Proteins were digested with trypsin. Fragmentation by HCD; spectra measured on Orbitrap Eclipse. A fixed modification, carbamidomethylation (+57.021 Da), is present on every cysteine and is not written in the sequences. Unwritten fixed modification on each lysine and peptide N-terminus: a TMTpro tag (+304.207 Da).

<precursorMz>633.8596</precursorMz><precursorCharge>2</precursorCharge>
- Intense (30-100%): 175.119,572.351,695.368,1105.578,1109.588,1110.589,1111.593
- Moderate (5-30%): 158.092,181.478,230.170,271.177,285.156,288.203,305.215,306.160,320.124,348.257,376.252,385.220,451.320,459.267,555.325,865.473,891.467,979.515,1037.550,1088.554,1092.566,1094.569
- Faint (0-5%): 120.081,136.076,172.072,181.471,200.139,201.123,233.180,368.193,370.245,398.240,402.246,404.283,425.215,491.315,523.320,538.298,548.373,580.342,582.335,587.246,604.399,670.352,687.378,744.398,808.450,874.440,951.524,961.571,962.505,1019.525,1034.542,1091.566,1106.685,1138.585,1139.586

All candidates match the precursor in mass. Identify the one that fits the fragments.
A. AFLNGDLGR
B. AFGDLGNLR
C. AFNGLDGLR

B, namely AFGDLGNLR. Looking at matched b and y ions, we get 5 for A, 15 for B and 7 for C.

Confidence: very strong, 99%
Explained peaks: Imm-F 120.081; y1-NH3 158.092; internal GN 172.072; y1 175.119; y2-NH3 271.177; internal LGN 285.156; y2 288.203; tag ion 305.215; internal FGD 320.124; a1 348.257; b1 376.252; y3-NH3 385.220; internal LGNL 398.240; y3 402.246; y4 459.267; b2 523.320; y5-NH3 555.325; y5 572.351; b3 580.342; y6-NH3 670.352; y6 687.378; b4 695.368; y7 744.398; b5 808.450; b6 865.473; y8-NH3 874.440; y8 891.467; a7 951.524; b7 979.515